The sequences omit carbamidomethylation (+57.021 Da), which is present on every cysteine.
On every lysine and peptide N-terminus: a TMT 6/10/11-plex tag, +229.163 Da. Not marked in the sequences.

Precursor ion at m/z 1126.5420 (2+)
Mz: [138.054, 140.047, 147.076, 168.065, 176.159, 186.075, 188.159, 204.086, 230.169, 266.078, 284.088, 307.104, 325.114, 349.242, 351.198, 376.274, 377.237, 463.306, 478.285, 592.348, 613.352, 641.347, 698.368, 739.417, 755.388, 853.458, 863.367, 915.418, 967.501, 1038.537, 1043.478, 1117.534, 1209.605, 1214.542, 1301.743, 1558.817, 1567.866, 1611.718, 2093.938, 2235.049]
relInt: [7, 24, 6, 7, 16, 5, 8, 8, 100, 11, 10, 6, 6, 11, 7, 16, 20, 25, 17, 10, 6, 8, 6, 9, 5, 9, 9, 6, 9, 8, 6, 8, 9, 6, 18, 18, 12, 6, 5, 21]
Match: FTYGGCQGNANNFESK
Chance of being right: 0.99
Chemical formula: C92[13C]8H148N24[15N]2O31S | Theoretical neutral mass: 2251.0734 Da | Mass error: -1.7 ppm | Explained intensity: 59% | Bonds covered: 14 of 15 | Neutral mass: 2251.069 Da | Termini: one end was not made by the enzyme
Peak labels:
cleaved tag 230.169
a1 349.242
y1 376.274
b1 377.237
y2 463.306
b2 478.285
y3 592.348
a3 613.352
b3 641.347
b4 698.368
y4 739.417
b5 755.388
y5 853.458
b6 915.418
y6 967.501
y7 1038.537
b7 1043.478
precursor-H2O^2 1117.534
y9 1209.605
b9 1214.542
y13 1611.718

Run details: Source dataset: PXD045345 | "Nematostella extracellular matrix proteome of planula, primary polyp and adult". Sample source (organism): Nematostella vectensis. Sample conditions: material: decellularized mesoglea (extracellular matrix). Protease: trypsin. Spectra were acquired on Q Exactive.